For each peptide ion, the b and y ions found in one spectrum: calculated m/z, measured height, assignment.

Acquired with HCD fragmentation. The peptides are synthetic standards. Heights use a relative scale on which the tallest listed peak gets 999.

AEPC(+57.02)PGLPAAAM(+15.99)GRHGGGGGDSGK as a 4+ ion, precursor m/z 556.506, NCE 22
m/z=147.113, y=4, assignment=y1 / m/z=201.087, y=290, assignment=b2 / m/z=291.166, y=28, assignment=y3 /
m/z=298.140, y=4, assignment=b3 / m/z=420.523, y=10, assignment=y14³⁺ / m/z=444.202, y=13, assignment=y15³⁺ /
m/z=458.170, y=13, assignment=b4 / m/z=500.232, y=81, assignment=y17³⁺ / m/z=521.245, y=14, assignment=y12²⁺ /
m/z=530.582, y=5, assignment=b16³⁺ / m/z=556.934, y=103, assignment=y19³⁺ / m/z=589.285, y=330, assignment=y20³⁺ /
m/z=594.762, y=14, assignment=y13²⁺ / m/z=630.281, y=20, assignment=y14²⁺ / m/z=642.628, y=40, assignment=y21³⁺ /
m/z=665.799, y=19, assignment=y15²⁺ / m/z=674.979, y=999, assignment=y22³⁺ / m/z=701.318, y=8, assignment=y16²⁺ /
m/z=725.329, y=9, assignment=b7 / m/z=749.844, y=43, assignment=y17²⁺ / m/z=883.424, y=114, assignment=y20²⁺

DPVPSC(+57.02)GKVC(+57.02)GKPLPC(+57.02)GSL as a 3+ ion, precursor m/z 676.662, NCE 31
m/z=132.102, y=59, assignment=y1 / m/z=213.087, y=334, assignment=b2 / m/z=219.134, y=29, assignment=y2 /
m/z=312.155, y=233, assignment=b3 / m/z=436.186, y=30, assignment=y4 / m/z=533.239, y=328, assignment=y5 /
m/z=646.323, y=26, assignment=y6 / m/z=743.376, y=104, assignment=y7 / m/z=766.873, y=62, assignment=y14²⁺ /
m/z=810.389, y=70, assignment=y15²⁺ / m/z=858.915, y=999, assignment=y16²⁺ / m/z=908.449, y=67, assignment=y17²⁺ /
m/z=928.492, y=37, assignment=y9 / m/z=1088.523, y=81, assignment=y10 / m/z=1187.591, y=71, assignment=y11

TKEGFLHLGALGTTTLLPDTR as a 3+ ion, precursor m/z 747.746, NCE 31
m/z=175.119, y=52, assignment=y1 / m/z=230.150, y=255, assignment=b2 / m/z=244.627, y=59, assignment=y4²⁺ /
m/z=276.167, y=999, assignment=y2 / m/z=301.169, y=12, assignment=y5²⁺ / m/z=359.193, y=119, assignment=b3 /
m/z=391.194, y=34, assignment=y3 / m/z=407.216, y=82, assignment=b7²⁺ / m/z=408.235, y=11, assignment=y7²⁺ /
m/z=416.214, y=13, assignment=b4 / m/z=463.758, y=24, assignment=b8²⁺ / m/z=488.246, y=809, assignment=y4 /
m/z=492.269, y=97, assignment=b9²⁺ / m/z=527.788, y=181, assignment=b10²⁺ / m/z=563.282, y=24, assignment=b5 /
m/z=584.330, y=117, assignment=b11²⁺ / m/z=594.335, y=9, assignment=y11²⁺ / m/z=601.330, y=469, assignment=y5 /
m/z=612.840, y=85, assignment=b12²⁺ / m/z=663.364, y=83, assignment=b13²⁺ / m/z=676.366, y=54, assignment=b6 /
m/z=713.888, y=47, assignment=b14²⁺ / m/z=714.414, y=354, assignment=y6 / m/z=764.412, y=73, assignment=b15²⁺ /
m/z=783.436, y=62, assignment=y15²⁺ / m/z=813.425, y=93, assignment=b7 / m/z=815.462, y=337, assignment=y7 /
m/z=820.954, y=63, assignment=b16²⁺ / m/z=839.978, y=14, assignment=y16²⁺ / m/z=877.496, y=34, assignment=b17²⁺ /
m/z=916.510, y=213, assignment=y8 / m/z=926.509, y=43, assignment=b8 / m/z=942.023, y=40, assignment=y18²⁺ /
m/z=983.531, y=23, assignment=b9 / m/z=983.536, y=23, assignment=b19²⁺ / m/z=1006.544, y=131, assignment=y19²⁺ /
m/z=1017.557, y=77, assignment=y9 / m/z=1054.568, y=68, assignment=b10 / m/z=1074.579, y=278, assignment=y10 /
m/z=1167.652, y=57, assignment=b11 / m/z=1187.663, y=61, assignment=y11 / m/z=1224.674, y=57, assignment=b12 /
m/z=1258.700, y=28, assignment=y12 / m/z=1315.722, y=125, assignment=y13 / m/z=1325.721, y=37, assignment=b13 /
m/z=1428.806, y=40, assignment=y14

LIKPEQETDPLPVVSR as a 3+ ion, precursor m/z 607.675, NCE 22
m/z=175.119, y=37, assignment=y1 / m/z=227.175, y=199, assignment=b2 / m/z=279.174, y=605, assignment=y5²⁺ /
m/z=355.270, y=22, assignment=b3 / m/z=361.219, y=39, assignment=y3 / m/z=384.242, y=451, assignment=y7²⁺ /
m/z=419.737, y=60, assignment=b7²⁺ / m/z=441.756, y=74, assignment=y8²⁺ / m/z=470.261, y=82, assignment=b8²⁺ /
m/z=527.774, y=377, assignment=b9²⁺ / m/z=557.341, y=999, assignment=y5 / m/z=576.301, y=279, assignment=b10²⁺ /
m/z=632.843, y=208, assignment=b11²⁺ / m/z=733.878, y=69, assignment=y13²⁺ / m/z=767.477, y=305, assignment=y7 /
m/z=797.925, y=180, assignment=y14²⁺ / m/z=882.504, y=59, assignment=y8 / m/z=939.515, y=36, assignment=b8 /
m/z=983.552, y=29, assignment=y9 / m/z=1054.542, y=173, assignment=b9 / m/z=1264.678, y=134, assignment=b11

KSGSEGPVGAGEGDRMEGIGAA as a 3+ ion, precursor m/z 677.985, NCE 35
m/z=137.081, y=32, assignment=b3²⁺ / m/z=161.092, y=302, assignment=y2 / m/z=216.134, y=53, assignment=b2 /
m/z=218.114, y=210, assignment=y3 / m/z=322.156, y=51, assignment=b7²⁺ / m/z=400.201, y=37, assignment=b9²⁺ /
m/z=489.230, y=107, assignment=b5 / m/z=517.262, y=26, assignment=y6 / m/z=546.252, y=255, assignment=b6 /
m/z=643.305, y=61, assignment=b7 / m/z=692.826, y=101, assignment=b15²⁺ / m/z=742.373, y=184, assignment=b8 /
m/z=758.346, y=69, assignment=b16²⁺ / m/z=799.394, y=180, assignment=b9 / m/z=804.403, y=48, assignment=y8 /
m/z=822.868, y=126, assignment=b17²⁺ / m/z=851.378, y=999, assignment=b18²⁺ / m/z=870.432, y=106, assignment=b10 /
m/z=907.921, y=178, assignment=b19²⁺ / m/z=927.453, y=168, assignment=b11 / m/z=936.431, y=514, assignment=b20²⁺ /
m/z=971.950, y=56, assignment=b21²⁺ / m/z=976.452, y=97, assignment=y10 / m/z=1056.496, y=52, assignment=b12 /
m/z=1162.516, y=46, assignment=y12

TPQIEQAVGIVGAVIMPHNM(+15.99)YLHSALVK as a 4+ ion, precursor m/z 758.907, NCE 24
m/z=147.113, y=23, assignment=y1 / m/z=557.290, y=27, assignment=y14³⁺ / m/z=613.992, y=25, assignment=y16³⁺ /
m/z=654.393, y=23, assignment=y6 / m/z=666.022, y=151, assignment=y18³⁺ / m/z=697.352, y=35, assignment=b6 /
m/z=713.369, y=291, assignment=y12²⁺ / m/z=722.724, y=23, assignment=y20³⁺ / m/z=768.389, y=120, assignment=b7 /
m/z=778.889, y=175, assignment=y13²⁺ / m/z=835.431, y=315, assignment=y14²⁺ / m/z=867.457, y=112, assignment=b8 /
m/z=884.966, y=246, assignment=y15²⁺ / m/z=920.484, y=176, assignment=y16²⁺ / m/z=921.501, y=104, assignment=b18²⁺ /
m/z=924.479, y=447, assignment=b9 / m/z=948.995, y=999, assignment=y17²⁺ / m/z=998.529, y=335, assignment=y18²⁺ /
m/z=1037.563, y=273, assignment=b10 / m/z=1083.582, y=44, assignment=y20²⁺ / m/z=1264.690, y=27, assignment=b13 /
m/z=1363.758, y=23, assignment=b14 / m/z=1425.731, y=46, assignment=y12

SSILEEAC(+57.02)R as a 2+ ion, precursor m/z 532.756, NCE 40
m/z=175.071, y=210, assignment=b2 / m/z=175.119, y=627, assignment=y1 / m/z=288.155, y=159, assignment=b3 /
m/z=335.150, y=105, assignment=y2 / m/z=401.239, y=23, assignment=b4 / m/z=406.187, y=415, assignment=y3 /
m/z=535.229, y=621, assignment=y4 / m/z=664.272, y=898, assignment=y5 / m/z=777.356, y=999, assignment=y6 /
m/z=890.440, y=135, assignment=y7 / m/z=977.472, y=19, assignment=y8